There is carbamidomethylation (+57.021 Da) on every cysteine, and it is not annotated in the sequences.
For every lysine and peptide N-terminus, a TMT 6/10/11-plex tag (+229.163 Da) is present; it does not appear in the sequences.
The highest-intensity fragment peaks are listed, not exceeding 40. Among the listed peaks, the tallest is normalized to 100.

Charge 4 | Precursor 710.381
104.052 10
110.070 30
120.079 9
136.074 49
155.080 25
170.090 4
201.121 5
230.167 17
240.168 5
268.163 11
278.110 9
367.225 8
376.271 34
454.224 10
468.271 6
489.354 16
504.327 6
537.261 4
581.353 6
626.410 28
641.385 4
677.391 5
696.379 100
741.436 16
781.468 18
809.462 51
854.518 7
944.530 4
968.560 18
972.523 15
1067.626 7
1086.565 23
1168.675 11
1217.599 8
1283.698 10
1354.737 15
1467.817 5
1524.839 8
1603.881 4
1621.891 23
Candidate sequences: {"HTLDIYNMPGIADTVNLDHIK": 0.99}
Formula: C121[13C]8H206N30[15N]2O37S | Explained intensity: 94% | Cleavages seen: 20 of 20 | Species: Nematostella vectensis | Neutral mass: 2837.495 Da | Residues the ladder does not order: none
Peak identities: 104.05 [Imm-M], 110.07 [Imm-H], 136.07 [Imm-Y], 155.08 [internal-PG], 201.12 [internal-TV], 230.17 [tag ion], 268.16 [internal-PGI], 278.11 [internal-YN], 367.23 [b1], 376.27 [y1], 454.22 [internal-PGIAD], 468.27 [b2], 489.35 [y2], 581.35 [b3], 626.41 [y3], 696.38 [b4], 741.44 [y4], 781.47 [a5], 809.46 [b5], 854.52 [y5], 944.53 [a6], 968.56 [y6], 972.52 [b6], 1067.63 [y7], 1086.57 [b7], 1168.68 [y8], 1217.60 [b8], 1283.70 [y9], 1354.74 [y10], 1467.82 [y11], 1524.84 [y12], 1603.88 [y13-H2O], 1621.89 [y13]

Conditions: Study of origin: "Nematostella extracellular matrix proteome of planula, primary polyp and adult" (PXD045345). The analysed material came from Nematostella vectensis. Experimental condition: material: decellularized mesoglea (extracellular matrix). Proteins were cut into peptides with trypsin. Source instrument: Q Exactive.